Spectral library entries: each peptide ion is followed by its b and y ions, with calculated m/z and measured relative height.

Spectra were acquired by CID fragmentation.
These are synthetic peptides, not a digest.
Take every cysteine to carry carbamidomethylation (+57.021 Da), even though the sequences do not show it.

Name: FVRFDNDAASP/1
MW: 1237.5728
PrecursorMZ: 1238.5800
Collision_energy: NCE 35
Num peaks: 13
403.25 3 b3
550.31 2 b4
574.25 1 y6
665.34 44 b5
689.27 1 y7
779.38 5 b6
836.34 1 y8
894.41 100 b7
965.45 6 b8
992.44 2 y9
1036.48 7 b9
1091.51 1 y10
1123.52 24 b10

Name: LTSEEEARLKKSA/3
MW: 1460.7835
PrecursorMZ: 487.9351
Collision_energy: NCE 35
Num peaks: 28
153.09 1 y3^2
177.09 1 y2
215.14 36 b2
217.14 1 y4^2
273.68 1 y5^2
302.17 1 b3
305.18 4 y3
351.73 1 y6^2
387.25 22 y7^2
431.21 2 b4
433.28 3 y4
451.77 7 y8^2
515.26 1 b9^2
516.30 23 y9^2
546.36 2 y5
560.26 1 b5
580.82 19 y10^2
643.36 7 b11^2
674.86 100 y12^2
689.30 2 b6
702.46 2 y6
760.34 1 b7
773.50 1 y7
902.54 1 y8
916.44 1 b8
1029.52 1 b9
1031.58 1 y9
1157.62 1 b10

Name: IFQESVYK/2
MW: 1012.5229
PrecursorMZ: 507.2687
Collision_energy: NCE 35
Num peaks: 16
147.11 1 y1
261.16 26 b2
310.18 5 y2
313.16 1 y5^2
377.19 5 y6^2
389.22 7 b3
409.24 2 y3
450.73 8 y7^2
496.28 6 y4
518.26 2 b4
605.29 1 b5
625.32 21 y5
704.36 2 b6
753.38 100 y6
867.42 2 b7
900.45 15 y7

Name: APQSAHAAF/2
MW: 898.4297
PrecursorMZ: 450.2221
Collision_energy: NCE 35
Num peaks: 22
166.09 30 y1
169.10 6 b2
223.11 1 y4^2
237.12 9 y2
296.65 11 b6^2
297.16 11 b3
302.15 3 y6^2
308.16 3 y3
332.16 35 b7^2
366.18 15 y7^2
367.68 76 b8^2
384.19 4 b4
414.70 100 y8^2
445.22 1 y4
455.22 1 b5
516.26 7 y5
592.28 13 b6
603.29 22 y6
663.32 14 b7
731.35 19 y7
734.36 31 b8
828.40 1 y8

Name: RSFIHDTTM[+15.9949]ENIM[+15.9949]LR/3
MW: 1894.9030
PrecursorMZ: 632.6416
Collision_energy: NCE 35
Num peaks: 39
196.11 1 b3^2
218.12 4 y3^2
244.14 5 b2
288.20 20 y2
321.18 41 b5^2
331.69 7 y5^2
378.69 100 b6^2
391.21 13 b3
396.21 3 y6^2
429.22 58 b7^2
435.24 50 y3
469.73 25 y7^2
479.74 49 b8^2
504.29 97 b4
520.25 37 y8^2
548.32 60 y4
553.26 43 b9^2
570.77 13 y9^2
628.29 2 y10^2
641.35 48 b5
662.37 57 y5
674.80 52 b11^2
696.82 38 y11^2
753.36 11 y12^2
756.38 38 b6
791.41 85 y6
804.86 15 b13^2
857.43 22 b7
861.40 23 b14^2
870.41 13 y14^2
938.44 39 y7
958.47 10 b8
1039.49 31 y8
1105.51 1 b9
1140.54 15 y9
1234.55 1 b10
1255.57 11 y10
1392.62 1 y11
1461.68 1 b12

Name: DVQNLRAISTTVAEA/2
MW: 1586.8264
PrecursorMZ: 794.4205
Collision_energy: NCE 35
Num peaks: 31
290.13 6 y3
343.16 1 b3
389.20 5 y4
399.22 2 b7^2
457.20 1 b4
490.25 15 y5
499.27 2 b9^2
566.32 1 y11^2
570.29 3 b5
591.30 16 y6
600.32 4 b11^2
623.34 66 y12^2
649.86 15 b12^2
678.33 32 y7
685.38 45 b13^2
687.37 6 y13^2
726.39 12 b6
749.90 100 b14^2
797.43 1 b7
862.45 3 y9
910.51 73 b8
997.54 13 b9
1018.55 4 y10
1098.59 23 b10
1131.64 1 y11
1199.64 12 b11
1245.68 1 y12
1298.71 26 b12
1369.74 13 b13
1373.74 1 y13
1498.79 1 b14

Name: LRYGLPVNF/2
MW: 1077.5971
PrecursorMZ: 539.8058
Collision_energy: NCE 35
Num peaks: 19
166.09 4 y1
270.19 5 b2
280.13 27 y2
302.18 1 b5^2
350.71 2 b6^2
379.20 1 y3
400.24 4 b7^2
433.26 1 b3
457.27 78 b8^2
476.25 95 y4
490.28 2 b4
589.33 2 y5
603.36 100 b5
646.36 1 y6
700.41 1 b6
799.48 48 b7
809.42 6 y7
913.53 14 b8
965.52 1 y8

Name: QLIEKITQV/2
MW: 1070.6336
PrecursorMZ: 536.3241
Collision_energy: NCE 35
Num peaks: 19
242.15 13 b2
246.14 13 y2
347.19 23 y3
355.23 12 b3
359.21 2 y6^2
363.23 2 b6^2
415.75 15 y7^2
460.28 45 y4
472.29 8 y8^2
477.78 100 b8^2
484.28 6 b4
588.37 17 y5
612.37 3 b5
717.41 29 y6
725.46 6 b6
826.50 12 b7
830.50 31 y7
943.58 3 y8
954.56 6 b8

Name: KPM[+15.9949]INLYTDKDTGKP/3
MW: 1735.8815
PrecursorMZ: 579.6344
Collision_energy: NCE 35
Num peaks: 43
187.10 1 b3^2
226.15 1 b2
244.17 1 y2
259.13 1 y5^2
300.66 1 b5^2
301.19 1 y3
323.18 1 y6^2
357.20 1 b6^2
402.23 5 y4
431.22 1 y8^2
438.74 1 b7^2
486.27 1 b4
489.26 2 b8^2
512.75 1 y9^2
517.26 2 y5
546.77 1 b9^2
569.29 1 y10^2
600.32 2 b5
610.82 1 b10^2
626.31 1 y11^2
645.36 4 y6
668.33 17 b11^2
682.86 1 y12^2
713.40 9 b6
718.86 3 b12^2
747.37 12 b13^2
756.37 3 y13^2
760.38 1 y7
804.90 4 y14^2
811.42 100 b14^2
861.43 3 y8
876.46 3 b7
977.51 1 b8
1024.49 1 y9
1092.54 2 b9
1137.58 1 y10
1220.63 1 b10
1251.62 1 y11
1335.66 1 b11
1364.71 1 y12
1436.71 1 b12
1493.73 1 b13
1511.74 1 y13